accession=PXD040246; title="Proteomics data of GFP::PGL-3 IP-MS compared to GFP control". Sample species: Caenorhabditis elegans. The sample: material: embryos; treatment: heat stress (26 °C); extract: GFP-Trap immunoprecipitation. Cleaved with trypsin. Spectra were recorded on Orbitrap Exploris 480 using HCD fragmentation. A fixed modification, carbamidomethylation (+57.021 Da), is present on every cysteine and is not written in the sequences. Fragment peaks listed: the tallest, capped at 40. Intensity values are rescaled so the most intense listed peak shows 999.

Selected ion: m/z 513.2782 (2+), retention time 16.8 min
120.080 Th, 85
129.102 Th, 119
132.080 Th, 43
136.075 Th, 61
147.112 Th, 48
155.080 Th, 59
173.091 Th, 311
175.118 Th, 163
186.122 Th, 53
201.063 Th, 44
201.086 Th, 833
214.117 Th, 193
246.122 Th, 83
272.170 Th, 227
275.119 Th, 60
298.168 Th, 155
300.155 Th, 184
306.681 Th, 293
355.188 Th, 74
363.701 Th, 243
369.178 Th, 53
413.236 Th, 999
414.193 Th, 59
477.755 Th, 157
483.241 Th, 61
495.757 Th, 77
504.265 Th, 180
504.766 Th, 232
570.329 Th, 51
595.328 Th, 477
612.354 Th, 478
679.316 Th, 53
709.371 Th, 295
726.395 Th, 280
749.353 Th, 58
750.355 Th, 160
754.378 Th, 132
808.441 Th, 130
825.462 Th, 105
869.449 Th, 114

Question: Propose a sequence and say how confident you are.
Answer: {"AEVNPSRPR": 0.99}

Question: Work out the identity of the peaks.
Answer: y7^2 (413.236); b2 (201.086); y5 (612.354); y5-NH3 (595.328); a2 (173.091); y6-NH3 (709.371); y5^2 (306.681); y6 (726.395); y6^2 (363.701); prec-NH3^2 (504.766); y2 (272.170); internal VN (214.117); b3 (300.155); prec-H2O^2 (504.265); y1 (175.118); y8^2 (477.755); y5-NH3^2 (298.168); b7 (754.378); y7-NH3 (808.441); y7 (825.462); y6-NH3^2 (355.188); b4 (414.193); internal VN-CO (186.122); b7-NH3^2 (369.178)

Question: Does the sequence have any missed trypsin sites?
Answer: No.

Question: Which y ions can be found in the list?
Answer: y1, y2, y5, y6, y7 and y8.